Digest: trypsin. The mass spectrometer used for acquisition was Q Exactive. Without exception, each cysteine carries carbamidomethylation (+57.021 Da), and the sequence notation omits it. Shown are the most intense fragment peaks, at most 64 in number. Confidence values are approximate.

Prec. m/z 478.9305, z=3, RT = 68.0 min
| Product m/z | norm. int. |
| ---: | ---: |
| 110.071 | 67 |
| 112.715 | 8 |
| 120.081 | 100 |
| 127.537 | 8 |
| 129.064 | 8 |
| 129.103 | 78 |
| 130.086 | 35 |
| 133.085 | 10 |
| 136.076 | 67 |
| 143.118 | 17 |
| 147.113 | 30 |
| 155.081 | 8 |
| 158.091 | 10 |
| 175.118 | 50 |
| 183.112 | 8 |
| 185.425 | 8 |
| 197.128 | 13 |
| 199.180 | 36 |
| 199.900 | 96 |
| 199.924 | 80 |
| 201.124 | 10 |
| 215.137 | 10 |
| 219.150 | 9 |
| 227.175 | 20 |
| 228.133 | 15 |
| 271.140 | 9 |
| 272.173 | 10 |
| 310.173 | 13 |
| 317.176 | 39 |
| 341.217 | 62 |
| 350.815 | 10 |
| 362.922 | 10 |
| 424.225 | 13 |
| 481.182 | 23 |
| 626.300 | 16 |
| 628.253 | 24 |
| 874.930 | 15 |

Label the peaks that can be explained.
y1-H2O = 129.103; y1-NH3 = 130.086; imm(Y) = 136.076; y1 = 147.113; a2 = 199.180; b2 = 227.175; y2 = 310.173; b3 = 341.217; y3 = 424.225; y5 = 626.300

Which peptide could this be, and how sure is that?
1. ILNLVQQAMNYK, 0.99

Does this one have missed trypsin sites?
Zero.

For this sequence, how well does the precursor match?
With a calculated m/z of 478.9306, the error comes to -0.3 ppm.